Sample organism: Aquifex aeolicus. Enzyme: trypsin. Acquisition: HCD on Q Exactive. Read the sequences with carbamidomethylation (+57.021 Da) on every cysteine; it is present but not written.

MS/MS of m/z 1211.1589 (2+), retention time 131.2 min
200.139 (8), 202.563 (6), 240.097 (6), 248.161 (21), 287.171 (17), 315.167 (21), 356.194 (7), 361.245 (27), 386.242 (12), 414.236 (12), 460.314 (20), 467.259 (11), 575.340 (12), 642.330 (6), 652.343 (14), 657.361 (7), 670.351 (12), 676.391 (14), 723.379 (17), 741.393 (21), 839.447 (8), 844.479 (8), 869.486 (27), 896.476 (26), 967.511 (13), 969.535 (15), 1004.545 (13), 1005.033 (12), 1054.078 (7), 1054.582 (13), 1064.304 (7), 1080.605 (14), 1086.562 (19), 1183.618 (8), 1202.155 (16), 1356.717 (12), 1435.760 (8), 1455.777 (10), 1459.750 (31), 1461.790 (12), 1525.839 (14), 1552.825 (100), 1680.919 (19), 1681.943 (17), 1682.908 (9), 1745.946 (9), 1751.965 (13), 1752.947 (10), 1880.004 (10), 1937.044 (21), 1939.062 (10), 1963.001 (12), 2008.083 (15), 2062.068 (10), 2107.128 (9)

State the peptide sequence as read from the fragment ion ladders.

The precursor's neutral mass is 2420.303 Da, given m/z 1211.1589 and charge 2+.

Here is the y series, read from the C-terminus and starting from water plus a proton (19.018):
y2 248.161: +229.143 = a gap (could be K + T, in either order)
y3 361.245: +113.084 = L/I
y4 460.314: +99.069 = V
y5 575.340: +115.026 = D
y6 676.391: +101.051 = T
y7 839.447: +163.056 = Y
y8 896.476: +57.029 = G
y9 967.511: +71.035 = A
y10 1080.605: +113.094 = L/I
y12 1356.717: +276.112 = a gap (could be E + F, in either order)
y13 1455.777: +99.060 = V
y14 1552.825: +97.048 = P
y15 1680.919: +128.094 = K
y16 1751.965: +71.046 = A
y? 1880.004: +128.039 = a gap (could be Q, or A + G, in either order)
y? 1937.044: +57.040 = G
y? 2008.083: +71.039 = A
What remains between the final y ion and the whole peptide (MH+)? 413.23 = a gap that this step does not resolve

b series, N-terminal residue first, counted from a proton (1.007):
b? 315.167: +314.160 = a gap (could be K + W, in either order)
b? 414.236: +99.069 = V
b? 670.351: +256.115 = maybe Q + Q
b? 741.393: +71.042 = A
b? 869.486: +128.093 = K
b? 1525.839: +656.353 = a gap that this step does not resolve

What the steps support is [gap 314.160]VAG[gap 128.039]AKPV[gap 276.112]LAGYTDVL[gap 229.143]; they leave the rest open. I and L are not distinguished.

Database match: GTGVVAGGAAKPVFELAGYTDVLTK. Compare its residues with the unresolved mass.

314.160 Da is GTGV, whose residues add up to 314.159.
128.039 Da is GA, whose residues add up to 128.059.
276.112 Da is FE, whose residues add up to 276.111.
229.143 Da is TK, whose residues add up to 229.143.
Total: 2420.295 Da calculated, 2420.303 Da from the precursor.

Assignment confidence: secure
Peak labels:
mz,ion
200.139,internal AK
248.161,y2
287.171,a4
315.167,b4
361.245,y3
386.242,a5
414.236,b5
460.314,y4
467.259,b6-18
575.340,y5
652.343,b9-18
657.361,internal PVFELA
670.351,b9
676.391,y6
723.379,b10-18
741.393,b10
839.447,y7
869.486,b11
896.476,y8
967.511,y9
1004.545,y20(2+)
1054.078,y21(2+)
1054.582,y21(2+)+i
1080.605,y10
1202.155,parent-18(2+)
1356.717,y12
1455.777,y13
1525.839,b17
1552.825,y14
1680.919,y15
1745.946,b19
1751.965,y16
1880.004,y18
1937.044,y19
2008.083,y20
2107.128,y21